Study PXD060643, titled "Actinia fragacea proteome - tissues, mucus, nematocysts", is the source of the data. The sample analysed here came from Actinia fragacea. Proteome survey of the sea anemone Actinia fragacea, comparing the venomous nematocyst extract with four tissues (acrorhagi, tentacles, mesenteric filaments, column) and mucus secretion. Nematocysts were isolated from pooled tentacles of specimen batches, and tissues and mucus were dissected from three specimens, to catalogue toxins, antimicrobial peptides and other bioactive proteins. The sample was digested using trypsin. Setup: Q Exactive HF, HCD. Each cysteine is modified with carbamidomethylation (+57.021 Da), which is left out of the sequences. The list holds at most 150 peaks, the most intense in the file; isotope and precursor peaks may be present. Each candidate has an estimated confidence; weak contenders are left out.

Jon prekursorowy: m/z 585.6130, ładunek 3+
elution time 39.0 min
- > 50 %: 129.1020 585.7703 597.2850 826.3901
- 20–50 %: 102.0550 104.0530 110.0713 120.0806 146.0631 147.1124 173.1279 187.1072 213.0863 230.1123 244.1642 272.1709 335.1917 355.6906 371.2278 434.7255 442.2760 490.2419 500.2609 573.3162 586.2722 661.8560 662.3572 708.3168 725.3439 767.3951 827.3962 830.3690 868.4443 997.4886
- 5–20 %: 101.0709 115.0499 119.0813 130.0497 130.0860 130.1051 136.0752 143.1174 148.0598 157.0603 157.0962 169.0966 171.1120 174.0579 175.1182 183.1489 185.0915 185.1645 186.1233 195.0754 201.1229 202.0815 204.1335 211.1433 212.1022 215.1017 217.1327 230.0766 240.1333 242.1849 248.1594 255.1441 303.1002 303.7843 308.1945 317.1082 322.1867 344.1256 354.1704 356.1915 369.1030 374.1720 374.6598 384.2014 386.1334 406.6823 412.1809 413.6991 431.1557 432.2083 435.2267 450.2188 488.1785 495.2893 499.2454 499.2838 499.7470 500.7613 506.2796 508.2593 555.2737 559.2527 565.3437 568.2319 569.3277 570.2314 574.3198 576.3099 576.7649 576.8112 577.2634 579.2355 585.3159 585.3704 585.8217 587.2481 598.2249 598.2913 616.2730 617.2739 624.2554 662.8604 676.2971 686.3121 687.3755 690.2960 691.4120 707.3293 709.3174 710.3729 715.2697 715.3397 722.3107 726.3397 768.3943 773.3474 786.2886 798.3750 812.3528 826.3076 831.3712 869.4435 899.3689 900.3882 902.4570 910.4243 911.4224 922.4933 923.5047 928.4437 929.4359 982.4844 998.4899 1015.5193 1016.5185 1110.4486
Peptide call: DVKPDMSGVTQFDSTK
Conf.: 0.99
Chemical formula: C74H119N19O28S | Calculated mass: 1753.8193 Da | Cleavages seen: 12 of 15 | Protein match: Microtubule-associated protein futsch-like (LOC116298974, A0A6P8ICI1) | Specificity: one end was not made by the enzyme
Fragment ions:
y1-H2O 129.10
y7 826.39
y5 597.29
immonium F 120.08
b8 830.37
a2 187.11
y7 M+1 827.40
y3 335.19
y6 725.34
y6-NH3 708.32
immonium M 104.05
y1 147.11
y4 450.22
y5 M+1 598.29
y1-NH3 130.09
b9 929.44
b8 M+1 831.37
b7 773.35
internal PDMSG 488.18
b2 215.10
b5 555.27
b8-H2O 812.35
y7^2 413.70
y1-H2O M+1 130.11
b8-H2O^2 406.68
b6 686.31
immonium Q 101.07
internal PDMSGV 587.25
y9 982.48
y2 248.16
internal PDM 344.13
internal PDMS 431.16
b9-H2O 911.42
y6-NH3 M+1 709.32
y6-H2O 707.33
y4-H2O 432.21
y6-H2O^2 354.17